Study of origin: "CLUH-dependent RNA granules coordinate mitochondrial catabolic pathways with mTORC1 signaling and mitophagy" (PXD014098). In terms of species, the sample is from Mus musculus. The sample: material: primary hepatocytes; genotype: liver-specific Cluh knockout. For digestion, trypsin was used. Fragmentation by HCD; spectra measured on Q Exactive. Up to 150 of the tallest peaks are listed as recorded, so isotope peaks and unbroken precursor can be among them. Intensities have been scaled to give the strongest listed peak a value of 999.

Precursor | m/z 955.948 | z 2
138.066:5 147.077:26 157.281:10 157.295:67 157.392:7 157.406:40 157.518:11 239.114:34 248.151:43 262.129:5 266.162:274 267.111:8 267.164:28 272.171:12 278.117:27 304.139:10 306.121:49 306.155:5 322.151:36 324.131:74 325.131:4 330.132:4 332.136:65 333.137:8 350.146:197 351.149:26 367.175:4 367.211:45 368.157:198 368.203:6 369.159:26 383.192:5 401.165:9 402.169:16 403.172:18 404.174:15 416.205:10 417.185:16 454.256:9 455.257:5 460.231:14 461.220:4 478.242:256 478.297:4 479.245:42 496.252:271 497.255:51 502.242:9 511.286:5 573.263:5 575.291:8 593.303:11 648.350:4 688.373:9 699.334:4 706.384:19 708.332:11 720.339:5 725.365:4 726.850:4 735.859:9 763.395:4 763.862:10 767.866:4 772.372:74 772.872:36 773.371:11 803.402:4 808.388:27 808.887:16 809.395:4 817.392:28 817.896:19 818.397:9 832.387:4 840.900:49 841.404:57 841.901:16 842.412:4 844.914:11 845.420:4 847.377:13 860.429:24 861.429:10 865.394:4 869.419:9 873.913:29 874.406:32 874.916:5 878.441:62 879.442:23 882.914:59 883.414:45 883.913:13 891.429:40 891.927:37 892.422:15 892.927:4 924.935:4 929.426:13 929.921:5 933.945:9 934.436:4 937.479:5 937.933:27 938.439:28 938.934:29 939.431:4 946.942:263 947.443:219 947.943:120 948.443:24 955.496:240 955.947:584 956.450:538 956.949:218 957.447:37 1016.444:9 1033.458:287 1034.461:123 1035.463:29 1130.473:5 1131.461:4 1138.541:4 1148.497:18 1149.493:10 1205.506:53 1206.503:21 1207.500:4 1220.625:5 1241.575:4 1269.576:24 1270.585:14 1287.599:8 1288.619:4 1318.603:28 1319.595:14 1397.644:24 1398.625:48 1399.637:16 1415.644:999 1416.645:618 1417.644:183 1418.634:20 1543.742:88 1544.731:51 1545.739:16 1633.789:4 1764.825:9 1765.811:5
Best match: ETHKPLGDWRYSYMQ
Match confidence: 0.99
Monoisotopic mass: 1909.8781 Da; Share of listed intensity explained: 84%; Bond coverage: 12 of 14; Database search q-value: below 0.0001; Source protein: Delta-1-pyrroline-5-carboxylate dehydrogenase, mitochondrial (Aldh4a1, Q8CHT0); Organism: Mus musculus; Observed mass: 1909.881 Da; Order taken from the database: G7-D8, Y11-S12
Identified fragments:
147.077 y1
239.114 int(TH)
266.162 int(HK)
267.164 int(HK) iso1
278.117 y2
350.146 b3-H2O
351.149 b3-H2O iso1
367.211 int(THK)
368.157 b3
369.159 b3 iso1
383.192 int(PLGD)
478.242 b4-H2O
479.245 b4-H2O iso1
496.252 b4
497.255 b4 iso1
575.291 b5-H2O
593.303 b5
688.373 b6-H2O
706.384 b6
708.332 y11++
726.850 b12-H2O++
735.859 b12++
763.862 y12-NH3++
772.372 y12++
772.872 y12++ iso1
773.371 y12++ iso2
808.388 b13-H2O++
808.887 b13-H2O++ iso1
809.395 b13-H2O++ iso2
817.392 b13++
817.896 b13++ iso1
818.397 b13++ iso2
832.387 y13-NH3++
840.900 y13++
841.404 y13++ iso1
841.901 y13++ iso2
847.377 y6
860.429 b8-H2O
861.429 b8-H2O iso1
873.913 b14-H2O++
878.441 b8
879.442 b8 iso1
882.914 b14++
883.414 b14++ iso1
883.913 b14++ iso2
891.429 y14++
891.927 y14++ iso1
892.422 y14++ iso2
892.927 y14++ iso3
946.942 prec-H2O++
947.443 prec-H2O++ iso1
947.943 prec-H2O++ iso2
948.443 prec-H2O++ iso3
955.947 prec++
956.450 prec++ iso1
956.949 prec++ iso2
957.447 prec++ iso3
1033.458 y7
1034.461 y7 iso1
1035.463 y7 iso2
1130.473 y8-H2O
1131.461 y8-NH3
1205.506 y9
1206.503 y9 iso1
1207.500 y9 iso2
1220.625 b10
1397.644 y11-H2O
1398.625 y11-NH3
1399.637 y11-NH3 iso1
1415.644 y11
1416.645 y11 iso1
1417.644 y11 iso2
1543.742 y12
1633.789 b13
1764.825 b14